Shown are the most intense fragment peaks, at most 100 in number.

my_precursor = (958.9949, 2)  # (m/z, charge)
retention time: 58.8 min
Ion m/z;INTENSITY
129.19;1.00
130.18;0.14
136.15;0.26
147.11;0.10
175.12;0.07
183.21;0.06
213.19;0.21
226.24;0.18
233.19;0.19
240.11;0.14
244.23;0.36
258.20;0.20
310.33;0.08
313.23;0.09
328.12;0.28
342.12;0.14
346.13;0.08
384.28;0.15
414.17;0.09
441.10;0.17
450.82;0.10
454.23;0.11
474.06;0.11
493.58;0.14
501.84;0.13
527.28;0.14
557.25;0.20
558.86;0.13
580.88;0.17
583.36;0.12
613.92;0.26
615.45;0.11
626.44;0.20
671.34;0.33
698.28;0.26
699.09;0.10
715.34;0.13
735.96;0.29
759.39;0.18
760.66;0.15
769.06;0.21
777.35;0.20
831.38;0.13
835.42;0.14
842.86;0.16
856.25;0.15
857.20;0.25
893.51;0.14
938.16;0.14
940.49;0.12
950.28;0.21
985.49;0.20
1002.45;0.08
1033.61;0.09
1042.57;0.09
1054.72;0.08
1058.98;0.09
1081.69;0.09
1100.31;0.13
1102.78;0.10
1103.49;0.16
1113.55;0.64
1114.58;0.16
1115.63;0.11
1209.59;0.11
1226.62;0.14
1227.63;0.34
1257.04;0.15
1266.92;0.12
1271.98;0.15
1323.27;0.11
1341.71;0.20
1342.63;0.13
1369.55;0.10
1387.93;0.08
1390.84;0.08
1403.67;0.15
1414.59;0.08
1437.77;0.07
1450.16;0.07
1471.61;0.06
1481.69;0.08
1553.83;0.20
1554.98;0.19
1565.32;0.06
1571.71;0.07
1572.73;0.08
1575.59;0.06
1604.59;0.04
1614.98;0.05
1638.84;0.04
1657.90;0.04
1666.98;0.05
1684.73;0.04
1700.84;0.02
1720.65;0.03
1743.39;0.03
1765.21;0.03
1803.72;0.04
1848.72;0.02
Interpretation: KIAAQADSAEQIDETILT
Estimated confidence: 99%
Calculated monoisotopic mass: 1915.9739 Da
Explained intensity: 30%
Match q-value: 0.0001
From protein: EIF-2-alpha kinase activator GCN1-like (gcn1.S, A0A8J0UA78)
Position in protein: 2651-2668
Taxon: Xenopus laevis
Stretches of unproven order: K1-A3, Q5-A6, S8-E10, L17-T18
Identified fragments: 1113.55 = b11, 671.34 = b13^2+, 735.96 = b14^2+, 698.28 = b7, 613.92 = b12^2+, 950.28 = precursor-H2O^2+, 1553.83 = b15-H2O, 985.49 = b10, 557.25 = b11^2+, 1341.71 = b13, 1554.98 = b15-H2O isotope, 233.19 = y2, 384.28 = b4, 1226.62 = b12, 1342.63 = b13 isotope, 583.36 = b6, 1209.59 = b12-NH3, 699.09 = b7 isotope, 313.23 = b3, 346.13 = y3, 1572.73 = b15 isotope, 1571.71 = b15, 1666.98 = b16-H2O, 1684.73 = b16, 1657.90 = y16-H2O

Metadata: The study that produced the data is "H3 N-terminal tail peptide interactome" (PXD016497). Source species: Xenopus laevis. Recorded for this sample: material: egg extract; extract: biotinylated H3.3 N-terminal tail peptide pull-down, streptavidin beads. Enzyme used for proteolysis: trypsin. The spectra come from Orbitrap Fusion, and fragmentation was by HCD. Low-resolution MS/MS; allow 0.5 m/z on fragment masses.